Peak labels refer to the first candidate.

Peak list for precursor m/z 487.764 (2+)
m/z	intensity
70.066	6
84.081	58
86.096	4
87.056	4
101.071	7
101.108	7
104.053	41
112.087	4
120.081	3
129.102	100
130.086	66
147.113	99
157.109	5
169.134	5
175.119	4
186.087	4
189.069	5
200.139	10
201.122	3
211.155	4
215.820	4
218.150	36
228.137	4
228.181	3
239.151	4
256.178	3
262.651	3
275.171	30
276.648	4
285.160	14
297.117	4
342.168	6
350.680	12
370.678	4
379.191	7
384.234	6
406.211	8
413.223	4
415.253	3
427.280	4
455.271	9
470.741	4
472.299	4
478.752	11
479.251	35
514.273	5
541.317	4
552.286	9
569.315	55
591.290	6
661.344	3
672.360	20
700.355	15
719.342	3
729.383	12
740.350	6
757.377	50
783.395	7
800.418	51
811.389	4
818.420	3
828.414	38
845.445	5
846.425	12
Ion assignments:
147.113 → y1
218.150 → y2
275.171 → y3
406.211 → y4
591.290 → y6
719.342 → y7
818.420 → y8
256.178 → b2
384.234 → b3
455.271 → b4
228.137 → b4²⁺
569.315 → b5
285.160 → b5²⁺
700.355 → b6
350.680 → b6²⁺
757.377 → b7
379.191 → b7²⁺
828.414 → b8
129.102 → y1-H2O
130.086 → y1-NH3
200.139 → y2-H2O
201.122 → y2-NH3
239.151 → b2-NH3
552.286 → b5-NH3
276.648 → b5-NH3²⁺
342.168 → b6-NH3²⁺
740.350 → b7-NH3
370.678 → b7-NH3²⁺
811.389 → b8-NH3
228.181 → a2
427.280 → a4
541.317 → a5
672.360 → a6
729.383 → a7
800.418 → a8
478.752 → prec-H2O²⁺
479.251 → prec-NH3²⁺
189.069 → int. MG
84.081 → immonium K-NH3
87.056 → immonium N
101.071 → immonium Q
101.108 → immonium K
104.053 → immonium M
112.087 → immonium R-NH3
Suggested sequence: RVQANMGAK (99%)
Elemental formula: C39H71N15O12S | Monoisotopic mass: 973.5127 Da | Matched intensity: 90% | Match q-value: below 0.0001
Probable second peptide in the scan: QGQFTHTR, charge 2, m/z 487.74; its peaks: y1 175.119, b2 186.087, y3 413.223, y4 514.273, y5 661.344, y7 846.425

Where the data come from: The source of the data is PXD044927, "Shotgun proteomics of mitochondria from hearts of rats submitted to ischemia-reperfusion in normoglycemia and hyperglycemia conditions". The sample was sourced from Rattus norvegicus. Study of how hyperglycemia affects heart sensitivity to ischemia-reperfusion. Isolated rat hearts were perfused ex vivo with normoglycemic or hyperglycemic Krebs-Henseleit buffer and submitted to ischemia-reperfusion, and cardiac mitochondria were analysed by label-free shotgun proteomics. Conditions of this sample: material: cardiac mitochondria; treatment: ex vivo ischemia-reperfusion; medium: hyperglycemic Krebs-Henseleit buffer. Digest: trypsin. MS/MS acquired on Q Exactive HF.